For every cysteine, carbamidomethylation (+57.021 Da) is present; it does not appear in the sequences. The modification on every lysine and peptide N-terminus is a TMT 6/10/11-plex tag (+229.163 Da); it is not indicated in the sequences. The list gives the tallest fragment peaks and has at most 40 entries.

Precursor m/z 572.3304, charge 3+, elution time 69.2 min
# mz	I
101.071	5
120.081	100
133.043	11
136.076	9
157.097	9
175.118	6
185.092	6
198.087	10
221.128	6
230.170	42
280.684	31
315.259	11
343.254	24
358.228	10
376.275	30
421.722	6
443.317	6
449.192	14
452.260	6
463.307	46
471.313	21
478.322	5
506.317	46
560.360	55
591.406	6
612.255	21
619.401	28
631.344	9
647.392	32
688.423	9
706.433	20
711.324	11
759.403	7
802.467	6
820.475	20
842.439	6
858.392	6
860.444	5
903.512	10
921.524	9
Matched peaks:
| m/z | ion |
|---|---|
| 376.275 | y1 |
| 463.307 | y2 |
| 560.360 | y3 |
| 280.684 | y3^2 |
| 647.392 | y4 |
| 343.254 | b1 |
| 506.317 | b2 |
| 619.401 | b3 |
| 706.433 | b4 |
| 820.475 | b5 |
| 921.524 | b6 |
| 688.423 | b4-18 |
| 802.467 | b5-18 |
| 903.512 | b6-18 |
| 315.259 | a1 |
| 478.322 | a2 |
| 591.406 | a3 |
| 157.097 | SP-28 internal |
| 185.092 | SP internal |
| 120.081 | imm(F) |
| 136.076 | imm(Y) |
| 230.170 | whole tag |
ID: IYISNTFSPSK - 99%
Modified residues: only the fixed ones | Formula: C74[13C]8H129N15[15N]2O22 | Calculated monoisotopic mass: 1713.9707 Da | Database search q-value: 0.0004 | Source protein: SWI/SNF-related matrix-associated actin-dependent regulator of chromatin subfamily D member 2 (Smarcd2, Q99JR8) | Location: 196-206 | Protein's organism: Mus musculus

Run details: The sample analysed here came from Mus musculus. Sample conditions: material: CD4+ T cell blasts; extract: streptavidin affinity purification; mixed: p110δ-AviTag vs control pull-down, unstimulated vs TCR-stimulated. The sample was digested using trypsin. Fragment spectra were generated by HCD and measured on Q Exactive Plus.